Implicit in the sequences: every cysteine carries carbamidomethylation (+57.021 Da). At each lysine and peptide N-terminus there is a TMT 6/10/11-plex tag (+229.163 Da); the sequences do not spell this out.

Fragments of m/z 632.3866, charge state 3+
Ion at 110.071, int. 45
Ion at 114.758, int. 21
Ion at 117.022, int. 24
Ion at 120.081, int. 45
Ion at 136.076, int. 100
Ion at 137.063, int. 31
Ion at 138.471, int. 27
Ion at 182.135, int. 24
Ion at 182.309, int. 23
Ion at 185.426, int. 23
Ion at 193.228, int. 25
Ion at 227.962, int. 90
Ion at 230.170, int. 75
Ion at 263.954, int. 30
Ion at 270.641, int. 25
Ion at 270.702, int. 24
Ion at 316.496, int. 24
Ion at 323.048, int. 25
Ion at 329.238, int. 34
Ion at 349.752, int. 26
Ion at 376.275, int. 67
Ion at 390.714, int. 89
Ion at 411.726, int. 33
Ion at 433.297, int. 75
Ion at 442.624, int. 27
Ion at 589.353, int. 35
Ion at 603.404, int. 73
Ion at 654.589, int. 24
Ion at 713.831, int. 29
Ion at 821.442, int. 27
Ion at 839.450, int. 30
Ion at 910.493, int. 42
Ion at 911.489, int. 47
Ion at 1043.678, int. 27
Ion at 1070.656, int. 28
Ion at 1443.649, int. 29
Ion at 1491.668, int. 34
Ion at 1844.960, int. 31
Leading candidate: VPYYSAVAVIGLGK
Confidence: 0.99
Modified residues: only the fixed ones | Chemical formula: C85[13C]8H149N17[15N]2O22 | Monoisotopic mass: 1894.1334 Da | Precursor error: +2.4 ppm | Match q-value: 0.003 | From protein: Cytosol aminopeptidase (S-Lap2, Q9VSM7) | Position in protein: 113-126 | Protein's organism: Drosophila melanogaster | Residues whose order the peaks leave open: P2-Y3, Y4-S5, V7-I10, G11-L12
Ions assigned:
  136.076 imm(Y)
  230.170 intact tag
  433.297 y2
  603.404 y4
  376.275 y1
  911.489 b6 M+1
  910.493 b6
  589.353 b3
  329.238 b1
  839.450 b5
  821.442 b5-H2O

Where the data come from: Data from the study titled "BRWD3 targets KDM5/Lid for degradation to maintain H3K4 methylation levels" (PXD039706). The sample originates from Drosophila melanogaster. Sample conditions: material: embryos; time: 18-24 h after egg laying; extract: anti-HA immunoprecipitation; mixed conditions: BRWD3-HA IP and Oregon-R control IP, 3 replicates each. Proteins were digested with trypsin. Data were collected with HCD fragmentation on Orbitrap Fusion.